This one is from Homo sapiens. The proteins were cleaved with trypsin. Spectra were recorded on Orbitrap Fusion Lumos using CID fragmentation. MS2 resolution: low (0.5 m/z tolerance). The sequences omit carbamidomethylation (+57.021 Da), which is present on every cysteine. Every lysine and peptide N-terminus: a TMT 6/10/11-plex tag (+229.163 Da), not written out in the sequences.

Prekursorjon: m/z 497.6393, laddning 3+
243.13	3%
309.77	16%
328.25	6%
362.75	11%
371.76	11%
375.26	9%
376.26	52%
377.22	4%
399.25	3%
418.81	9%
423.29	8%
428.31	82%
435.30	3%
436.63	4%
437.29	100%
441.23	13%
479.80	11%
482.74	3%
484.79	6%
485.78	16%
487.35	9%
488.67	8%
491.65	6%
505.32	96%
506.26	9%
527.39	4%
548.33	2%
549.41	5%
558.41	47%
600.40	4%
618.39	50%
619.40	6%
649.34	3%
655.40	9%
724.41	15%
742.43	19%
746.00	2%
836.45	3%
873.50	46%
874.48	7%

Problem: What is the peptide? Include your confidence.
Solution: ALIQSMLEK (99%)

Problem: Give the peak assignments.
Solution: [(376.26, "y1"), (505.32, "y2"), (618.39, "y3"), (309.77, "y3 2+"), (375.26, "y4 2+"), (836.45, "y5"), (418.81, "y5 2+"), (482.74, "y6 2+"), (527.39, "b3"), (655.40, "b4"), (328.25, "b4 2+"), (742.43, "b5"), (371.76, "b5 2+"), (873.50, "b6"), (437.29, "b6 2+"), (558.41, "b8 2+"), (487.35, "y2-H2O"), (600.40, "y3-H2O"), (724.41, "b5-H2O"), (362.75, "b5-H2O 2+"), (428.31, "b6-H2O 2+"), (484.79, "b7-H2O 2+"), (549.41, "b8-H2O 2+"), (491.65, "parent-H2O 3+"), (377.22, "y1 M+1"), (506.26, "y2 M+1"), (619.40, "y3 M+1"), (874.48, "b6 M+1")]

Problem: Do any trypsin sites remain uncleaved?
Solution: The peptide contains none.